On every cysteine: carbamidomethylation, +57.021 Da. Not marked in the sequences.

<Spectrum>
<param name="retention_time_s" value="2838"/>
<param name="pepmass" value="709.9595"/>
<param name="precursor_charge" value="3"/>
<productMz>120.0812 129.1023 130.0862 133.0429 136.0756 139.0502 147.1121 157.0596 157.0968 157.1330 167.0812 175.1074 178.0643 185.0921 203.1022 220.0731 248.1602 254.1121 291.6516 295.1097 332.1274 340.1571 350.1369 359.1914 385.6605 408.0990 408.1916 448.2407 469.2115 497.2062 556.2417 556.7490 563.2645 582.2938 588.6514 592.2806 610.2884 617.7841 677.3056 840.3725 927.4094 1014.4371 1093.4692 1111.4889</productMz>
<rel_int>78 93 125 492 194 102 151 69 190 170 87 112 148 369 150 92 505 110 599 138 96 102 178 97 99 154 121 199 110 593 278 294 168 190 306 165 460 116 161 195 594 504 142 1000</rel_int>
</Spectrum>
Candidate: TTM(+15.99)FICCSPSSYNDAETK
Posterior probability: 0.99
Also possible: none in contention
PTMs: oxidation on M3; Chemical formula: C87H134N22O34S3; Theoretical neutral mass: 2126.8595 Da; Mass error: -1.3 ppm; Share of listed intensity explained: 76%; Cleavages seen: 13 of 17; Protein match: Kinesin heavy chain isoform 5A (KIF5A, Q12840); Location: 298-315; Organism: Homo sapiens; Residues whose order the peaks leave open: C6-S8, A15-E16
What each peak is:
immonium F 120.08
y1-H2O 129.10
y1-NH3 130.09
immonium C(cam) 133.04
immonium Y 136.08
y1 147.11
a2 175.11
b2-H2O 185.09
b2 203.10
y2 248.16
internal M(+15.99)F 295.11
b3-H2O 332.13
b3 350.14
y3-H2O 359.19
internal CCS 408.10
internal M(+15.99)FI 408.19
y4 448.24
a4 469.21
b4 497.21
y10^2+ 556.24
y5 563.26
a5 582.29
b5-H2O 592.28
b5 610.29
y6 677.31
y7 840.37
y8 927.41
y9 1014.44
y10-H2O 1093.47
y10 1111.49

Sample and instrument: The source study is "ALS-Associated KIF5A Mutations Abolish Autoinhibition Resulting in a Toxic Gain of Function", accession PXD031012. Organism of origin: Homo sapiens. The study asks how ALS-linked KIF5A mutations causing exon 27 skipping alter the motor protein's function and interactions. V5-tagged wild-type KIF5A or the ALS mutant lacking exon 27 was expressed in a neuroblastoma cell line, immunoprecipitated, and its interacting proteins were identified by LC-MS/MS. Conditions of this sample: strain: SK-N-AS; material: cell lysate; genotype: V5-KIF5A wild type; treatment: anti-V5 immunoprecipitation; time: 24 h after transfection; extract: V5 immunoprecipitate eluate; method: nanoLC C18, positive mode, DDA, Q Exactive. Proteins were proteolysed with trypsin.